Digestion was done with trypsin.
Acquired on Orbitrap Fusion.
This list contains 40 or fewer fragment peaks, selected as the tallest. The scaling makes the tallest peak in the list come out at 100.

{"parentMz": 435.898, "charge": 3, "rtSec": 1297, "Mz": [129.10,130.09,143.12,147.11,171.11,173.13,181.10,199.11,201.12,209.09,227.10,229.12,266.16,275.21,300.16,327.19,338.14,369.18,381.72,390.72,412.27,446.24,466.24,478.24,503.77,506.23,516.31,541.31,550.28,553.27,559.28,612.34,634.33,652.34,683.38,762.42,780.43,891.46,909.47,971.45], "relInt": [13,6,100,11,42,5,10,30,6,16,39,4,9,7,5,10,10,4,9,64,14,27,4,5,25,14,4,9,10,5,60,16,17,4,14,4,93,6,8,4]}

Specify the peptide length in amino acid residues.
Residues: 12.

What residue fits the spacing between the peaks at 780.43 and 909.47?
The gap comes to 129.04. The residue that fits is glutamate (E), residue mass 129.04.

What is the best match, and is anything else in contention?
AVEPEPAAEHKK (high)

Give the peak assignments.
129.10 (y1-H2O), 130.09 (y1-NH3), 143.12 (a2), 147.11 (y1), 171.11 (b2), 199.11 (int(EP-CO)), 201.12 (int(VE-CO)), 209.09 (int(EP-H2O)), 227.10 (int(EP)), 229.12 (int(VE)), 266.16 (int(HK)), 275.21 (y2), 300.16 (b3), 369.18 (int(EPAA)), 381.72 (y7-H2O^2), 390.72 (y7^2), 412.27 (y3), 446.24 (y8-H2O^2), 466.24 (int(AEHK)), 503.77 (y9^2), 541.31 (y4), 559.28 (y10-H2O^2), 612.34 (y5), 634.33 (int(PAAEHK)), 683.38 (y6), 762.42 (y7-H2O), 780.43 (y7), 891.46 (y8-H2O), 909.47 (y8)